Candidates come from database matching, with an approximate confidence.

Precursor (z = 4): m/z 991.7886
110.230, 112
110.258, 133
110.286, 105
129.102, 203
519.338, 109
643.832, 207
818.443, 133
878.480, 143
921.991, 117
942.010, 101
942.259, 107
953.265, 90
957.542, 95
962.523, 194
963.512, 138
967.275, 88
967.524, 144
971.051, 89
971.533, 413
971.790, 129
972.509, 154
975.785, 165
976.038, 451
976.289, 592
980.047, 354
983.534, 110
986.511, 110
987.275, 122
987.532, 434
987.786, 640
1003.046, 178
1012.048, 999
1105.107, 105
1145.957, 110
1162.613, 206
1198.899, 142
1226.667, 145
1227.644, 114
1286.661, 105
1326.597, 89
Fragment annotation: 519.34 [y8++], 963.51 [y17++], 1012.05 [y18++], 1105.11 [y20++], 1162.61 [y21++], 1226.67 [y22++], 1286.66 [b12], 643.83 [b12++], 878.48 [b16++], 921.99 [b17++], 971.53 [b18++], 980.05 [y18-CH4SO++], 1003.05 [y18-H2O++], 962.52 [b18-H2O++], 975.79 [precursor-CH4SO++++], 987.28 [precursor-H2O++++], 987.53 [precursor-NH3++++], 976.04 [precursor-CH4SO++++ isotope], 976.29 [precursor-CH4SO++++ 2nd isotope], 987.79 [precursor-NH3++++ isotope]
Plausible peptides: {"VTSLEKNQTVADIIKDSVPSGM[+15.9949]SIQPGDRVQLLRPR": "60%"}
Measured neutral mass: 3963.125 Da

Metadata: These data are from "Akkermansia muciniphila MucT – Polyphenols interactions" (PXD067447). The origin of the sample is Akkermansia muciniphila ATCC BAA-835. Conditions of this sample: strain: MucT (ATCC BAA-835); material: cells; medium: basal medium; treatment: vehicle control; time: 21 h. The digest was prepared with trypsin. MS/MS on Orbitrap Exploris 480, fragmentation by HCD.